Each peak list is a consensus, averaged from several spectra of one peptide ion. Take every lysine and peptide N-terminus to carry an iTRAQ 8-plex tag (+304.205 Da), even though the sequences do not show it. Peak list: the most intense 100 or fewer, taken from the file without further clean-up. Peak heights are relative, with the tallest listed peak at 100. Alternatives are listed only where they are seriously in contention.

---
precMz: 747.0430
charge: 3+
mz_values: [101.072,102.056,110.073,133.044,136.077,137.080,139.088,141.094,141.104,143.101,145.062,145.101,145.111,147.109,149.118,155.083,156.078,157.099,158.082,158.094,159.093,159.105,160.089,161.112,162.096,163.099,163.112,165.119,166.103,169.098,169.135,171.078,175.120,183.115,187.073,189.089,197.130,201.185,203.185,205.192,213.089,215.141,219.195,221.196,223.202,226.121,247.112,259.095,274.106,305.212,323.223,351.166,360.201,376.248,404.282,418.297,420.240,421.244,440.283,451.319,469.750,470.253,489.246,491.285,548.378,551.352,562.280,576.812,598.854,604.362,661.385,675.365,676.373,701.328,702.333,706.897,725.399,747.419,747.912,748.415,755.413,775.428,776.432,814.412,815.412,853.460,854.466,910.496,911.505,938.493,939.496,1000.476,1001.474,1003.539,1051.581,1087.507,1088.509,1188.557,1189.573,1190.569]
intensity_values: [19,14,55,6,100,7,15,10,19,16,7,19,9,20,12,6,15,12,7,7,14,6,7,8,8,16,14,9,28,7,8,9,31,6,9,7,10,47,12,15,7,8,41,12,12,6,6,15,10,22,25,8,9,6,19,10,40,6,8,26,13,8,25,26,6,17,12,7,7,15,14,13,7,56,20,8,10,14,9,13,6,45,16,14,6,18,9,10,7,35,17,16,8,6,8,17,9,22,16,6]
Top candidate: N[Deamidated]AIGNYITSGELPDENAR
Probability: 0.99
Modified residues: deamidation on N1
Molecular formula: C88[13C]7H151N26[15N]O35
Theoretical neutral mass: 2238.1071 Da
Explained intensity: 43%
Taxon: Escherichia coli
Marked peaks: 102.056 imm E, 136.077 imm Y, 137.080 imm Y isotope, 158.094 y1-NH3, 175.120 y1, 274.106 internal-SGE, 305.212 whole tag, 351.166 y6++, 360.201 y3, 420.240 b1, 421.244 b1 isotope, 489.246 y4, 491.285 b2, 604.362 b3, 661.385 b4, 701.328 y6, 702.333 y6 isotope, 775.428 b5, 776.432 b5 isotope, 814.412 y7, 815.412 y7 isotope, 910.496 a6, 911.505 a6 isotope, 938.493 b6, 939.496 b6 isotope, 1000.476 y9, 1001.474 y9 isotope, 1051.581 b7, 1087.507 y10, 1088.509 y10 isotope, 1188.557 y11, 1189.573 y11 isotope, 1190.569 y11 2nd isotope

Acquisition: The sample comes from Escherichia coli. Tandem mass spectra were obtained by HCD.